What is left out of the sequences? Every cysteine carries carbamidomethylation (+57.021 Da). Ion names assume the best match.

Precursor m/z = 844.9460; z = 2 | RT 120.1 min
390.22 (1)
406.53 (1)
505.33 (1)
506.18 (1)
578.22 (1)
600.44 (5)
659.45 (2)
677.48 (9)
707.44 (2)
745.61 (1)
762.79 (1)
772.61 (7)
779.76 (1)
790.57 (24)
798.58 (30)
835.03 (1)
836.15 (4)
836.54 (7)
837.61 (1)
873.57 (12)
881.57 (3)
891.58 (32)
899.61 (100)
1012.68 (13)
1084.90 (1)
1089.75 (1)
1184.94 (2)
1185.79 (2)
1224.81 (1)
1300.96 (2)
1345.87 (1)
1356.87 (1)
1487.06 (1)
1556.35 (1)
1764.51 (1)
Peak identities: 600.44 y6, 798.58 y8, 899.61 y9, 1012.68 y10, 677.48 b6, 790.57 b7, 891.58 b8, 1089.75 b10, 1356.87 b13, 881.57 y9-H2O, 659.45 b6-H2O, 772.61 b7-H2O, 873.57 b8-H2O, 836.15 precursor-H2O²⁺
Ranking:
* YIEVTAITPTPLGEGK (0.99)
Modified residues: none
Molecular formula: C77H125N17O25
Mass error: -15.3 ppm
Bonds covered: 5 of 15
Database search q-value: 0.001
Protein match: Formate--tetrahydrofolate ligase (fhs, A0A975GHH4)
Species: Desulfonema limicola
Precursor neutral mass: 1687.877 Da
Residues whose order the peaks leave open: Y1-A6, P9-T10, P11-G13, E14-K16

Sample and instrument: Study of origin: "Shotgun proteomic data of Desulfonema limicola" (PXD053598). The sample was sourced from Desulfonema limicola str. Jadebusen. Sample details: strain: Jadebusen; material: cells; extract: whole-cell urea/thiourea lysate, tryptic in-solution digest (shotgun). Digestion of the proteins employed trypsin. Spectra from Bruker Daltonics amaZon series. Expect fragment mass errors of up to 0.5 m/z.